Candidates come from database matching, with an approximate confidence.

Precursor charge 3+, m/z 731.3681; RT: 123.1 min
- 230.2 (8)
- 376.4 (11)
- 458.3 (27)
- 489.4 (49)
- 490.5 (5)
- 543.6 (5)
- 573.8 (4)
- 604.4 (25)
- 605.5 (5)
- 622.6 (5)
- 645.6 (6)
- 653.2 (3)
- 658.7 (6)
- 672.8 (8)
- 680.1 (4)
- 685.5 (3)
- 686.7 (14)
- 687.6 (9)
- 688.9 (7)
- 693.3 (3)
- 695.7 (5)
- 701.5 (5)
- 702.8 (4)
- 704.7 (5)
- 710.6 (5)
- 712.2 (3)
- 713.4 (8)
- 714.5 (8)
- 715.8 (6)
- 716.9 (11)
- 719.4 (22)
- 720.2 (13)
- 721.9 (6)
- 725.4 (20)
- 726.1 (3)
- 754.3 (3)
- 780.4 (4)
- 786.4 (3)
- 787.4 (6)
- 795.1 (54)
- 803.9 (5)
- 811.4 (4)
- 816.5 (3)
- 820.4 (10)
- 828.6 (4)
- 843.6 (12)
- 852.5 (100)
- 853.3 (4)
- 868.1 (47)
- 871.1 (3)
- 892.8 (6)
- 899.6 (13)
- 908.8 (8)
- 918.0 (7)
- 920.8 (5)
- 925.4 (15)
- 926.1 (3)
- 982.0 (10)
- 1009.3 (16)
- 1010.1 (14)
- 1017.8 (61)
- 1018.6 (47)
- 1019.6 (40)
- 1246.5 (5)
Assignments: no assignments
Peptide call: unknown
Precursor neutral mass: 2191.082 Da

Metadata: Organism: Homo sapiens. The digest was prepared with trypsin. Acquired on Orbitrap Fusion Lumos with CID. Fragments were measured at unit resolution, so match them within 0.5 m/z.